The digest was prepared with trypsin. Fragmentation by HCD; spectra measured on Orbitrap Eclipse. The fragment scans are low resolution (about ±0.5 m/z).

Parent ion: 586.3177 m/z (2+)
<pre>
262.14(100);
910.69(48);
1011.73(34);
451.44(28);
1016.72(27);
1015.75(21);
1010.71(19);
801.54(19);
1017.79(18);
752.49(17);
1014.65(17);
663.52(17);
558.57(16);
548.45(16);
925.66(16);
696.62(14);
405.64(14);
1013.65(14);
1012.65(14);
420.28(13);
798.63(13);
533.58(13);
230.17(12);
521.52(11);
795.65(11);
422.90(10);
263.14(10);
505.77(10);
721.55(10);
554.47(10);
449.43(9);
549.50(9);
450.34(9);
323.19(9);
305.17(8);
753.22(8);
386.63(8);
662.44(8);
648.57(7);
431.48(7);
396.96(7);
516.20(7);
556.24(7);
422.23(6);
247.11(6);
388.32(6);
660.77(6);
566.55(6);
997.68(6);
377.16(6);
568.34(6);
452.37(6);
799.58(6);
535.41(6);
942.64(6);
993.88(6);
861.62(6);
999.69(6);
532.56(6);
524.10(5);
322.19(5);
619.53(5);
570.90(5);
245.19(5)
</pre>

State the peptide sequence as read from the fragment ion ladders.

The precursor ion at m/z 586.3177 carries charge 2+, so its neutral mass is 1170.621 Da.

Here is the b series, read from the N-terminus and starting from a proton (1.007):
b1 420.28: +419.27 = D with the terminal +304.21
b2 533.58: +113.30 = L/I
b3 696.62: +163.04 = Y
b4 795.65: +99.03 = V
b5 910.69: +115.04 = D
b6 997.68: +86.99 = S
Remainder from the last b ion to MH+ minus water: 155.94 = R

We match the spectrum to [TMTpro]-DLYVDSR, calculated mass 1170.621 Da. Telling L from I takes more than these masses.

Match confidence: good
Matched peaks: y2 262.14, b1 420.28, b2 533.58, b3 696.62, y6 752.49, b4 795.65, b5 910.69, b6 997.68